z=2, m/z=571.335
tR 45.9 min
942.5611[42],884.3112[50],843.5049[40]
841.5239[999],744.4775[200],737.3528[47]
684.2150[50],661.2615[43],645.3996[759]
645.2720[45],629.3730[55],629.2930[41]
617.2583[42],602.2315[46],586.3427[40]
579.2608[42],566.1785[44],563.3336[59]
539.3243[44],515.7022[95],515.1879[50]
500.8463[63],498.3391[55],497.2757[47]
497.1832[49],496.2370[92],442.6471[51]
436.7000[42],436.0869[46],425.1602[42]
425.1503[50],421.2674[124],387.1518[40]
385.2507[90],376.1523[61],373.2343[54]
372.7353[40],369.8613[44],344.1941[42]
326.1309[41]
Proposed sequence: AGATPVFIPLR
Confidence: very high, 99%
Mods: none; Molecular formula: C54H88N14O13; Matched intensity: 61%; Bond coverage: 6 of 10; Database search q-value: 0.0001; Observed mass: 1140.655 Da; Order not shown by the fragments: A1-A3, P9-R11
Peak identities:
| m/z | ion |
|---|---|
| 385.2507 | y3 |
| 498.3391 | y4 |
| 645.3996 | y5 |
| 744.4775 | y6 |
| 372.7353 | y6^2+ |
| 841.5239 | y7 |
| 421.2674 | y7^2+ |
| 942.5611 | y8 |
| 497.2757 | b6 |
| 344.1941 | internal-PVF |

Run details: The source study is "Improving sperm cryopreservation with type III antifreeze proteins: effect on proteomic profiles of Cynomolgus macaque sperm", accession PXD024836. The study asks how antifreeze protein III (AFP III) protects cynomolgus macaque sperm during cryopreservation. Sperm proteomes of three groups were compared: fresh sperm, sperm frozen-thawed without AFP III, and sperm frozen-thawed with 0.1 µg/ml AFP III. The sample: organism: Macaca fascicularis; material: sperm. Digestion was done with trypsin. The instrument used was timsTOF Pro.